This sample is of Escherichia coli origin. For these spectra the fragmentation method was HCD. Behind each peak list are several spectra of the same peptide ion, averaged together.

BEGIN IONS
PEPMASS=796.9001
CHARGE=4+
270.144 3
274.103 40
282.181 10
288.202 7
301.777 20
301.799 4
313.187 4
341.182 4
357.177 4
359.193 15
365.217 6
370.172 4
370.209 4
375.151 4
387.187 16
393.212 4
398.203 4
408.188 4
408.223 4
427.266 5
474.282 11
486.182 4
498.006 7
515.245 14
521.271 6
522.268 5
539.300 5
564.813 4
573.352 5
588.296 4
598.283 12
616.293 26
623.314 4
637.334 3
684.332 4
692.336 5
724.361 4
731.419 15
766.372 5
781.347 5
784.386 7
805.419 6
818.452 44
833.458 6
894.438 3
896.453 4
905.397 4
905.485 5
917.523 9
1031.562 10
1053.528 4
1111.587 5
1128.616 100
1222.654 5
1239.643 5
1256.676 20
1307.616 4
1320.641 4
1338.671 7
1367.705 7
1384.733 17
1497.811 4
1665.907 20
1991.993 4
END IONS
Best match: TPAPAANTS(ph)ISATQQPAIQQPNVSGTVWIR
Probability: 40%
Other possibilities: TPAPAANTSIS(ph)ATQQPAIQQPNVSGTVWIR, 30%; TPAPAANTSISAT(ph)QQPAIQQPNVSGTVWIR, 25%
The site of the modification is ambiguous.
Protein match: Uncharacterized lipoprotein YbaY (ybaY, P77717)
Species: Escherichia coli
Labelled peaks under the best match: 288.202 is y_2 | 474.282 is y_3 | 573.352 is y_4 | 731.419 is y_6 | 818.452 is y_7 | 917.523 is y_8 | 1031.562 is y_9 | 1128.616 is y_10 | 564.813 is y_10^2+ | 1256.676 is y_11 | 1384.733 is y_12 | 1497.811 is y_13 | 1665.907 is y_15 | 833.458 is y_15^2+ | 1338.671 is y_24^2+ | 270.144 is b_3 | 623.314 is b_7 | 724.361 is b_8 | 1111.587 is y_10-NH3 | 1239.643 is y_11-NH3 | 1367.705 is y_12-NH3 | 282.181 is internal PAI | 313.187 is internal AIQ | 370.209 is internal IQQ | 398.203 is internal PNVS | 408.223 is internal PAPAA | 522.268 is internal PAPAAN